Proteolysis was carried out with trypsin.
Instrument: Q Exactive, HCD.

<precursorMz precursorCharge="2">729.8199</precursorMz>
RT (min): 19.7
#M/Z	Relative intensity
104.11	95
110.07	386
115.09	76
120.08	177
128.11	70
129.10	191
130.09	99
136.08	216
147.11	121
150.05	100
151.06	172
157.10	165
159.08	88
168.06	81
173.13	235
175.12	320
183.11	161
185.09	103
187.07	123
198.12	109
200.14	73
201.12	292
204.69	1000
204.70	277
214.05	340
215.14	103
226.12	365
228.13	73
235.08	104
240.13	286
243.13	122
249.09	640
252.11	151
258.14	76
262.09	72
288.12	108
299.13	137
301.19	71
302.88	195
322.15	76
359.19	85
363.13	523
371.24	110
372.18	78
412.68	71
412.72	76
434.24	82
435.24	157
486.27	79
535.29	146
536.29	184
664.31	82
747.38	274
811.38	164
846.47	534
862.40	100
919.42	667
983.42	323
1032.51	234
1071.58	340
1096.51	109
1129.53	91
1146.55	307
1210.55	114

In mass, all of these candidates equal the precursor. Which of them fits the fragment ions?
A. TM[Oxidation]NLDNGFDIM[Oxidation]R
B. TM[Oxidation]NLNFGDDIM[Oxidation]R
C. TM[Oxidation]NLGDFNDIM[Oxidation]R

It's C: TM[Oxidation]NLGDFNDIM[Oxidation]R. Matched b and y ion counts: 8 for A, 8 for B and 10 for C.

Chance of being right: 0.99
Annotation:
mz,ion
120.08,immonium F
175.12,y1+
185.09,b2-CH4SO+
249.09,b2+
299.13,b3-CH4SO+
322.15,y2+
363.13,b3+
371.24,y3-CH4SO+
435.24,y3+
486.27,y4-CH4SO+
664.31,y5+
747.38,y6-CH4SO+
811.38,y6+
862.40,y7-CH4SO+
919.42,y8-CH4SO+
983.42,y8+
1032.51,y9-CH4SO+
1096.51,y9+
1146.55,y10-CH4SO+
1210.55,y10+
Looks chimeric with: VTGEPQPTITWTK, charge 2, m/z 729.39; its peaks: y1+ 147.11, b2+ 201.12, b3+ 258.14, y3+ 434.24, y4+ 535.29, y7+ 846.47, y9+ 1071.58